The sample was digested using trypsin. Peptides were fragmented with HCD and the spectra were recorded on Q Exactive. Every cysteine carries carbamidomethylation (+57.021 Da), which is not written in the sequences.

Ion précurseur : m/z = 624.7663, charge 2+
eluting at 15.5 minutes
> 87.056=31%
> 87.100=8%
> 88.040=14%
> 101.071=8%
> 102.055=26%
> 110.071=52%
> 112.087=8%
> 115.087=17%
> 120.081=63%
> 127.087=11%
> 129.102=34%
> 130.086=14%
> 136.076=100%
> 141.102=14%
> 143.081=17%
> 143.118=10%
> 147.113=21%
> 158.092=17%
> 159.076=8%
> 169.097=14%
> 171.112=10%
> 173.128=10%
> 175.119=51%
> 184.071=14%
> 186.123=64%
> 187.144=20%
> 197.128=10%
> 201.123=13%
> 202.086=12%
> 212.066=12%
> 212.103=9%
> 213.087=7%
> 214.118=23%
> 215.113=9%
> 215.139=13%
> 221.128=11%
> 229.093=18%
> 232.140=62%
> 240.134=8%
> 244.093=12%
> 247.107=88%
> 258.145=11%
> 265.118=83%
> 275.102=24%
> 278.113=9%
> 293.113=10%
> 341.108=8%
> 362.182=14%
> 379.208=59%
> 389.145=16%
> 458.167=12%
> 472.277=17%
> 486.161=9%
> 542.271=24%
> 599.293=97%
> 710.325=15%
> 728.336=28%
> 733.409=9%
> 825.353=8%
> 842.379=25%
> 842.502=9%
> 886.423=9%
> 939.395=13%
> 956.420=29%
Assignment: EYNNEGYFGR
Confidence: 99%
Close rivals: none close
Modifications: none
Explained intensity: 57%
Backbone bonds with an ion: 8 of 9
Residues whose order the peaks leave open: E1-Y2
Ions assigned:
> 87.056=31% immonium N
> 87.100=8% ?
> 88.040=14% ?
> 101.071=8% ?
> 102.055=26% a1
> 110.071=52% ?
> 112.087=8% immonium R-17
> 115.087=17% ?
> 120.081=63% immonium F
> 127.087=11% ?
> 129.102=34% ?
> 130.086=14% ?
> 136.076=100% immonium Y
> 141.102=14% ?
> 143.081=17% ?
> 143.118=10% ?
> 147.113=21% ?
> 158.092=17% y1-17
> 159.076=8% ?
> 169.097=14% ?
> 171.112=10% ?
> 173.128=10% ?
> 175.119=51% y1
> 184.071=14% ?
> 186.123=64% ?
> 187.144=20% ?
> 197.128=10% ?
> 201.123=13% ?
> 202.086=12% ?
> 212.066=12% ?
> 212.103=9% ?
> 213.087=7% ?
> 214.118=23% ?
> 215.113=9% y2-17
> 215.139=13% ?
> 221.128=11% ?
> 229.093=18% int(NN)
> 232.140=62% y2
> 240.134=8% ?
> 244.093=12% int(NE)
> 247.107=88% ?
> 258.145=11% ?
> 265.118=83% a2
> 275.102=24% b2-18
> 278.113=9% int(YN)
> 293.113=10% b2
> 341.108=8% ?
> 362.182=14% y3-17
> 379.208=59% y3
> 389.145=16% b3-18
> 458.167=12% ?
> 472.277=17% ?
> 486.161=9% ?
> 542.271=24% y4
> 599.293=97% y5
> 710.325=15% y6-18
> 728.336=28% y6
> 733.409=9% ?
> 825.353=8% y7-17
> 842.379=25% y7
> 842.502=9% ?
> 886.423=9% ?
> 939.395=13% y8-17
> 956.420=29% y8